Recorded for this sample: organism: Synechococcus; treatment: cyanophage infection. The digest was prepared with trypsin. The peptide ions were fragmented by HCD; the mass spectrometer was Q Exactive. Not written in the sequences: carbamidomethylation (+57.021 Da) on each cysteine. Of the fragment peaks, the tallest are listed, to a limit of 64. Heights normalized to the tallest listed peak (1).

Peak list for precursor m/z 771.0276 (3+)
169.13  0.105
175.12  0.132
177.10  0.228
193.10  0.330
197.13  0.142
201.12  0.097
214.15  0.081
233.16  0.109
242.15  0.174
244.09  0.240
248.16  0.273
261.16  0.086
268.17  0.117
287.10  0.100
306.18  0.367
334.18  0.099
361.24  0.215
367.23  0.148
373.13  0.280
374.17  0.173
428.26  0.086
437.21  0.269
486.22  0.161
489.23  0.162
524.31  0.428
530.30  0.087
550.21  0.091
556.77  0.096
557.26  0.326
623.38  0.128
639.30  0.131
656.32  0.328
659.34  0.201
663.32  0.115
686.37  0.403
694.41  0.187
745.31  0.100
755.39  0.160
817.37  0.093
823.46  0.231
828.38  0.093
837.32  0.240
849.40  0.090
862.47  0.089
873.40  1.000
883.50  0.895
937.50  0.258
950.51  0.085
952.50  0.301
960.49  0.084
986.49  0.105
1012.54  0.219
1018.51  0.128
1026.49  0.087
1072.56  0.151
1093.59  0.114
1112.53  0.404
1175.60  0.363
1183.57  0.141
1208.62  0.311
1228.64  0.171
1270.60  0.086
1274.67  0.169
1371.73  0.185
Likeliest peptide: NEELAVVGGGDSACEEAVYLTK
Confidence: very strong
Modifications: only the fixed ones
Formula: C97H155N25O38S
Error: -3.3 ppm
Cleavages seen: 16 of 21
Precursor neutral mass: 2310.061 Da
Order taken from the database: N1-E2, G8-D11, T21-K22
Assignments: 248.16 = y2, 361.24 = y3, 524.31 = y4, 623.38 = y5, 694.41 = y6, 823.46 = y7, 952.50 = y8, 1112.53 = y9, 556.77 = y9++, 1183.57 = y10, 1270.60 = y11, 828.38 = y16++, 244.09 = b2, 373.13 = b3, 486.22 = b4, 557.26 = b5, 656.32 = b6, 755.39 = b7, 639.30 = b6-NH3, 287.10 = int. GGGD, 334.18 = int. AVY